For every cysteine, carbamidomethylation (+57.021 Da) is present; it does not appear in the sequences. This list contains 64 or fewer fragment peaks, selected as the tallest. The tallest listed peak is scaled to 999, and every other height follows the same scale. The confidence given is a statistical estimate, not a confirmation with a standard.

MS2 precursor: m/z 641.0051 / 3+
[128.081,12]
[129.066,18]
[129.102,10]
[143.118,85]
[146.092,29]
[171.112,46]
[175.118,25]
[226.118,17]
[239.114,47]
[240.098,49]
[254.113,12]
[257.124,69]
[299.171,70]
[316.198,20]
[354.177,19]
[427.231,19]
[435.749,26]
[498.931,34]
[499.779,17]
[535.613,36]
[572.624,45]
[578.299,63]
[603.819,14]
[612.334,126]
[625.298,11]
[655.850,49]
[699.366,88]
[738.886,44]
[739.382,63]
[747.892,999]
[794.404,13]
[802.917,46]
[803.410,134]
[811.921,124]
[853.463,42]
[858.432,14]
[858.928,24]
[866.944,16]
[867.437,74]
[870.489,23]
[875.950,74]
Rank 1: AVQQPSSPQQPVAGSQRR (99%)
Modifications: none; Elemental formula: C79H133N29O27; Theoretical neutral mass: 1919.9926 Da; Matched intensity: 85%; Bonds covered: 9 of 17; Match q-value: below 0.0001; From protein: Mitogen-activated protein kinase kinase kinase 1 (Map3k1, P53349); Protein positions: 512-529; Residues the ladder does not order: A1-V2, P8-Q9, P11-R17
Fragment matches:
[128.081,12] (?)
[129.066,18] (int(AG))
[129.102,10] (?)
[143.118,85] (a(2))
[146.092,29] (?)
[171.112,46] (b(2))
[175.118,25] (y(1))
[226.118,17] (int(QP))
[239.114,47] (?)
[240.098,49] (?)
[254.113,12] (?)
[257.124,69] (int(QQ))
[299.171,70] (b(3))
[316.198,20] (?)
[354.177,19] (int(QQP))
[427.231,19] (b(4))
[435.749,26] (y(8)++)
[498.931,34] (?)
[499.779,17] (y(9)++)
[535.613,36] (?)
[572.624,45] (?)
[578.299,63] (?)
[603.819,14] (y(11)-NH3++)
[612.334,126] (y(11)++)
[625.298,11] (int(PSSPQQ))
[655.850,49] (y(12)++)
[699.366,88] (y(13)++)
[738.886,44] (y(14)-H2O++)
[739.382,63] (y(14)-NH3++)
[747.892,999] (y(14)++)
[794.404,13] (?)
[802.917,46] (y(15)-H2O++)
[803.410,134] (y(15)-NH3++)
[811.921,124] (y(15)++)
[853.463,42] (y(8)-NH3)
[858.432,14] (?)
[858.928,24] (?)
[866.944,16] (y(16)-H2O++)
[867.437,74] (y(16)-NH3++)
[870.489,23] (y(8))
[875.950,74] (y(16)++)

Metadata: This one is from Mus musculus. The sample: material: keratinocytes; genotype: Cre-inducible TurboID-MAP3K1 transgenic. The proteins were cleaved with trypsin. The spectra come from Orbitrap Eclipse, and fragmentation was by HCD.